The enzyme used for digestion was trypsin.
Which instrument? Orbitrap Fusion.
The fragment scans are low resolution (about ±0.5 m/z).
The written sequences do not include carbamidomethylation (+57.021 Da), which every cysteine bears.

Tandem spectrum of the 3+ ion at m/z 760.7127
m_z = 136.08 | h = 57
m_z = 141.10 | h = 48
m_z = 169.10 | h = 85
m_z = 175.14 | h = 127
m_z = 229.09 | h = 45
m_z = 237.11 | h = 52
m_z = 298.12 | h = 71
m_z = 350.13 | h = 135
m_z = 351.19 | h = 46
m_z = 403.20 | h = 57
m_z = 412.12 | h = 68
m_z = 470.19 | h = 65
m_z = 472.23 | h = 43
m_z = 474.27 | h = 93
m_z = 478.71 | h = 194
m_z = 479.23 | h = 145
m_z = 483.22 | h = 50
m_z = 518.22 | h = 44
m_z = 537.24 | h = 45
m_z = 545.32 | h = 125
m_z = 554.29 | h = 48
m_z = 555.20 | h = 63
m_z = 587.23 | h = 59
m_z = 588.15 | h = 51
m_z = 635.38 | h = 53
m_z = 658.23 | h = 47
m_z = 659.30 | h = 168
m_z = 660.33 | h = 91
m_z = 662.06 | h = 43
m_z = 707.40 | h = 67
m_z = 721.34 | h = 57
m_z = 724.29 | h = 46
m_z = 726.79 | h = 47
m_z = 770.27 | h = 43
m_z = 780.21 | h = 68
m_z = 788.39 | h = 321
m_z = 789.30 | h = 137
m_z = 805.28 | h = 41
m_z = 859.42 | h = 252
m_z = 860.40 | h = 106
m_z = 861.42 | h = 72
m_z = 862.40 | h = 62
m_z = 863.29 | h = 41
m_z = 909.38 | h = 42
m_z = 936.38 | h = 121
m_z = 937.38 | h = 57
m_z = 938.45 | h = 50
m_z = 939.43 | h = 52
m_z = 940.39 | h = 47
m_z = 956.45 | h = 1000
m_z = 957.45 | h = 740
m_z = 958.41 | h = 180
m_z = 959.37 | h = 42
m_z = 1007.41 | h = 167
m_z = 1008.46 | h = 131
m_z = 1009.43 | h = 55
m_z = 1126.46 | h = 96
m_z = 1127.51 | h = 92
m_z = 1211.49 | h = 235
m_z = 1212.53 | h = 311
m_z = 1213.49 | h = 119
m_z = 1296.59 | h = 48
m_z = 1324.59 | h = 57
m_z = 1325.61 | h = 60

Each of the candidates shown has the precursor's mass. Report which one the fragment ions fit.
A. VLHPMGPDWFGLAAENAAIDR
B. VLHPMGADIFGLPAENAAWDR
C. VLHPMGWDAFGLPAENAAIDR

C = VLHPMGWDAFGLPAENAAIDR.

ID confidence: 99%
Annotation:
175.14 y1
350.13 b3
351.19 b3 M+1
403.20 y3
474.27 y4
478.71 y9^2+
545.32 y5
635.38 b6
659.30 y6
660.33 y6 M+1
770.27 y7-H2O
788.39 y7
789.30 y7 M+1
859.42 y8
860.40 y8 M+1
936.38 b8
937.38 b8 M+1
956.45 y9
957.45 y9 M+1
1007.41 b9
1008.46 b9 M+1
1126.46 y11
1211.49 b11
1324.59 b12